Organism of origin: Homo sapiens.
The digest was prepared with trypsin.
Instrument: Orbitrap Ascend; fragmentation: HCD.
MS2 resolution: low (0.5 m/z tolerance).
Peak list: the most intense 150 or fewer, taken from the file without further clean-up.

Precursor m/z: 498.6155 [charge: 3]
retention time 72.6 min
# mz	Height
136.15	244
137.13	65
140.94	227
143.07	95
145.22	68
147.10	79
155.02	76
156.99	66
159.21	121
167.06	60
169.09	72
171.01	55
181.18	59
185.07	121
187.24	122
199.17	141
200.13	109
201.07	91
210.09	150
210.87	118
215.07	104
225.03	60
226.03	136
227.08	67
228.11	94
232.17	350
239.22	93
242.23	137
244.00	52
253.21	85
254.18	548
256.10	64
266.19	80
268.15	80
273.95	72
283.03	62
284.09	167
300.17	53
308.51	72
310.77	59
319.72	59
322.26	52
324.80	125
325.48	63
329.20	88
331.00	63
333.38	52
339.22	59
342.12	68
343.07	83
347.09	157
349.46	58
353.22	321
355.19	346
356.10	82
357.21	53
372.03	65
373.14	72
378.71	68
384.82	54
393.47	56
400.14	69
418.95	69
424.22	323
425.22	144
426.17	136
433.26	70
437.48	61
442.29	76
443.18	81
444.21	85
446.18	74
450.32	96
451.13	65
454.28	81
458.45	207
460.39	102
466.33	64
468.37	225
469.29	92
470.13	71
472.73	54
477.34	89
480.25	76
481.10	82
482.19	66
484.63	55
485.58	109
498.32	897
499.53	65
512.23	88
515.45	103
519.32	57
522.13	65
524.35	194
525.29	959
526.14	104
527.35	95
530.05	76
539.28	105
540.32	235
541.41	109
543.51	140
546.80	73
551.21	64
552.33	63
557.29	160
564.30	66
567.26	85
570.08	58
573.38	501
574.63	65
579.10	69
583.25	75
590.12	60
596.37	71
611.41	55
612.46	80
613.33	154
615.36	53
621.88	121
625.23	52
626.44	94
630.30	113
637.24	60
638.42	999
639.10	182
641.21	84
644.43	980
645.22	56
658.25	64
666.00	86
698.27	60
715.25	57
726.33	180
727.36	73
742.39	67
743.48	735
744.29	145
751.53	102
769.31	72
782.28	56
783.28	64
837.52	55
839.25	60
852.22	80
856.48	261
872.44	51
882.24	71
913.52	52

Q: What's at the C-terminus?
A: R, that is, arginine.

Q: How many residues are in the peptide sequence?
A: Peptide length = 13 residues.

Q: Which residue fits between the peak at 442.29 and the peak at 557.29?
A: The gap is 115.00, which matches aspartate (D), residue mass 115.03.

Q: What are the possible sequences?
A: QEAIDWLLGLAVR[+10.0083] (almost certain)

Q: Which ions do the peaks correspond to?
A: y(1) = 185.07, y(2) = 284.09, y(3) = 355.19, y(4) = 468.37, y(5) = 525.29, y(6) = 638.42, y(7) = 751.53, b(3) = 329.20, b(4) = 442.29, b(5) = 557.29, b(6) = 743.48, b(7) = 856.48, b(8)++ = 485.58, y(2)-H2O = 266.19, y(4)-H2O = 450.32, b(4)-H2O = 424.22, b(5)-H2O = 539.28, imm. W = 159.21, y(3) iso1 = 356.10, y(5) iso1 = 526.14, b(6) iso1 = 744.29

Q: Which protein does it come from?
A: RNA transcription, translation and transport factor protein (RTRAF, Q9Y224), residues 77 to 89.

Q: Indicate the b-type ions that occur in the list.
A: b3, b4, b5, b6, b7 and b8.